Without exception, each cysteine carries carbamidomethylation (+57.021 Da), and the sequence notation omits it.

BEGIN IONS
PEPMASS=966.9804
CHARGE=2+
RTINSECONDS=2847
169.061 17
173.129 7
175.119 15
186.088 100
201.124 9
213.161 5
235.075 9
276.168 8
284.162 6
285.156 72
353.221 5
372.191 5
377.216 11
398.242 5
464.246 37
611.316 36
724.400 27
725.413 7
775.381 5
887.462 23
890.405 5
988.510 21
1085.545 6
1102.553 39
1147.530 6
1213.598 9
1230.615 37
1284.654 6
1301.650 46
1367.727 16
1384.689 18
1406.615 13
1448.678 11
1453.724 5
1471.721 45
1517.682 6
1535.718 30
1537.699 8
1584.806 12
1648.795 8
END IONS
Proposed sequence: GQVLSM[Oxidation]AQNTYLFSTTR (prob. 99%)
Calculated monoisotopic mass: 1931.9411 Da
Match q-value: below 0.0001
From protein: Carnitine O-acetyltransferase (FRAAL1805, Q0RPS4)
Precursor neutral mass: 1931.946 Da
Residues the ladder does not order: G1-Q2
Peak identities:
- 169.061: b2-NH3
- 173.129: int(LS-CO)
- 175.119: y1
- 186.088: b2
- 201.124: int(LS)
- 213.161: int(VL)
- 235.075: int(SM[Oxidation])
- 276.168: y2
- 285.156: b3
- 377.216: y3
- 398.242: b4
- 464.246: y4
- 611.316: y5
- 724.400: y6
- 887.462: y7
- 988.510: y8
- 1102.553: y9
- 1230.615: y10
- 1301.650: y11
- 1384.689: y12-CH4SO
- 1448.678: y12
- 1471.721: y13-CH4SO
- 1535.718: y13
- 1584.806: y14-CH4SO
- 1648.795: y14

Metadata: Taxon: Frankia alni ACN14a. Recorded for this sample: strain: ACN14a. The peptides result from digestion with trypsin. Mass spectrometer used: Q Exactive.